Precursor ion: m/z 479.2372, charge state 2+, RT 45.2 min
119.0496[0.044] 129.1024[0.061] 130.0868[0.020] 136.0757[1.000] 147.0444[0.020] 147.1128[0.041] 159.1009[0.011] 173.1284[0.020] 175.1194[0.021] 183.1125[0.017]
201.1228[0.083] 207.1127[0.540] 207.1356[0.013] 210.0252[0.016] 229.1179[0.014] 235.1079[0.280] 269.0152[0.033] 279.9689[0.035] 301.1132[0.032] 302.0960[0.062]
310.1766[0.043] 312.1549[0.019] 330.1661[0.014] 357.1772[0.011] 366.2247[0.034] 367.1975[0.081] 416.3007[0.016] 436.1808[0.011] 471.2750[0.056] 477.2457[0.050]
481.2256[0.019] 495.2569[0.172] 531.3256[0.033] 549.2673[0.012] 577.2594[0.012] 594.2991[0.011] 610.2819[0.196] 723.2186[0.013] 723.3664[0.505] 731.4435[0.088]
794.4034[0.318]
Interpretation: YALDQGYK, almost certain
Molecular formula: C44H64N10O14
Mass error: -0.5 ppm
Matched intensity: 85%
Cleavages seen: 7 of 7
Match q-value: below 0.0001
Protein match: Aspartokinase (BSQ49_07525, A0A3S6QPS7)
Taxon: Liquorilactobacillus hordei
Measured neutral mass: 956.460 Da
Order taken from the database: none
Peak annotations: y1 (147.1128), y2 (310.1766), y3 (367.1975), y4 (495.2569), y5 (610.2819), y6 (723.3664), y7 (794.4034), b2 (235.1079), y1-H2O (129.1024), y1-NH3 (130.0868), y4-H2O (477.2457), a2 (207.1127), internal LD-CO (201.1228), internal LD (229.1179), internal DQG (301.1132), internal LDQ (357.1772), immonium Y (136.0757)

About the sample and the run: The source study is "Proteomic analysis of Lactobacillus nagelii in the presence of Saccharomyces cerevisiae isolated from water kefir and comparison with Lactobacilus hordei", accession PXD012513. Experimental condition: organism: Liquorilactobacillus hordei; strain: TMW 1.1822; material: whole culture cells; treatment: none (single culture); time: 10 hour; medium: water kefir medium. Digested with trypsin. Spectra were acquired by HCD fragmentation; the instrument was Q Exactive HF.